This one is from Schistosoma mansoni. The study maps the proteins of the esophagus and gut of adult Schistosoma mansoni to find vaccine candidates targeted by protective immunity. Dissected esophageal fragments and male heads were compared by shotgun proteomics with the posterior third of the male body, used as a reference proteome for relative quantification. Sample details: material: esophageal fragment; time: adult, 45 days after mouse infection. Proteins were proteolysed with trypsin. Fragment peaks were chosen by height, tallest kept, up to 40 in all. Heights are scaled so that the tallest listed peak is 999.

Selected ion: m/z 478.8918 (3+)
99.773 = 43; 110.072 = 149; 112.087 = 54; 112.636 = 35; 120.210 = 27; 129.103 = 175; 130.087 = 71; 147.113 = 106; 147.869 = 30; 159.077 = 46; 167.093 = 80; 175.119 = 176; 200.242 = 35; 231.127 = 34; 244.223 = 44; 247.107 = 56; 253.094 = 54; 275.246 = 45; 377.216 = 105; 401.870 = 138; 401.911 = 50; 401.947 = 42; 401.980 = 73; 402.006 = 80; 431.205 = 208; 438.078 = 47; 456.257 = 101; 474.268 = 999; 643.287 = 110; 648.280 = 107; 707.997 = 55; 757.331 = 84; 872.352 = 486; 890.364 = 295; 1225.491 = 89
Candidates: {"EYRPDNDAPTTR": "90%"}
Chemical formula: C59H91N19O23
Monoisotopic mass: 1433.6535 Da
Error: +0.0 ppm
Matched intensity: 60%
Bond coverage: 4 of 11
From protein: Small ribosomal subunit protein mS31 (G4VQ06)
Taxon: Schistosoma mansoni
Measured neutral mass: 1433.654 Da
Peak assignments:
immonium R-NH3 112.09
y(1) 175.12
y(3) 377.22
b(3)-H2O 431.21
y(4)-H2O 456.26
y(4) 474.27
b(5)-H2O 643.29
b(6)-H2O 757.33
b(7)-H2O 872.35
b(7) 890.36